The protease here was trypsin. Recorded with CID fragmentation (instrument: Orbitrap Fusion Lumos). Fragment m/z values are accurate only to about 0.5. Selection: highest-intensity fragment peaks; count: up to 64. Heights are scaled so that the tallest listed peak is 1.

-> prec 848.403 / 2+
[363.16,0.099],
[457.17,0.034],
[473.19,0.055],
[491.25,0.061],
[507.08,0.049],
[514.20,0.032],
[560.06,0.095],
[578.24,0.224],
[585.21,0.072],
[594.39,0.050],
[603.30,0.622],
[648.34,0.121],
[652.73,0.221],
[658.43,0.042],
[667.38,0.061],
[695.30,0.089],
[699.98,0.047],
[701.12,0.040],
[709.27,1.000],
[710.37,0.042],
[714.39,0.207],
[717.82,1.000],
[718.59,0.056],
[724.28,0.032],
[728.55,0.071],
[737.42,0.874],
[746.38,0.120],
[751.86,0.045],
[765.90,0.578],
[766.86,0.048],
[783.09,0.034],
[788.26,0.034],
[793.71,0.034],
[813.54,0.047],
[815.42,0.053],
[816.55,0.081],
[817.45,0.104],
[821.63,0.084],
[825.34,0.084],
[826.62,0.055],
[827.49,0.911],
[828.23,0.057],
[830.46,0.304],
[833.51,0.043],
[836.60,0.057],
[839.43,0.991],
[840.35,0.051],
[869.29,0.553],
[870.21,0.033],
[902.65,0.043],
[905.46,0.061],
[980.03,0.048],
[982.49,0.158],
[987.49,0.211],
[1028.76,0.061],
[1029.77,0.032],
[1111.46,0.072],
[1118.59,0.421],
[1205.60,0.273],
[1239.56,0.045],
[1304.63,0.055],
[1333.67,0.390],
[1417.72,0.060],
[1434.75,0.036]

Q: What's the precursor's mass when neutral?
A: 1694.791 Da, obtained as 2 × (m/z − 1.00728).

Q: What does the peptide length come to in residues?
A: Length: 12 residues.

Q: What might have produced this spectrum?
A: [TMT6plex]-NIQEIC[Carbamidomethyl]MSQTGW (99%)

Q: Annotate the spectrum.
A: y3 at 363.16; b2 at 457.17; y4-H2O at 473.19; y4 at 491.25; y5 at 578.24; b3 at 585.21; y6 at 709.27; y6 M+1 at 710.37; b4 at 714.39; b5 at 827.49; precursor-H2O++ at 839.43; y7 at 869.29; y7 M+1 at 870.21; y8 at 982.49; b6 at 987.49; y9 at 1111.46; b7 at 1118.59; b8 at 1205.60; y10 at 1239.56; b9 at 1333.67; b10-NH3 at 1417.72; b10 at 1434.75

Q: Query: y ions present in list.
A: y3, y4, y5, y6, y7, y8, y9 and y10.

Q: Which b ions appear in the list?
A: b2, b3, b4, b5, b6, b7, b8, b9 and b10.

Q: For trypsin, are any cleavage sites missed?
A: None were missed.

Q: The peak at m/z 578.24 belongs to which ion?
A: The m/z 578.24 peak is y5, meaning the last 5 residues (SQTGW), charge 1+.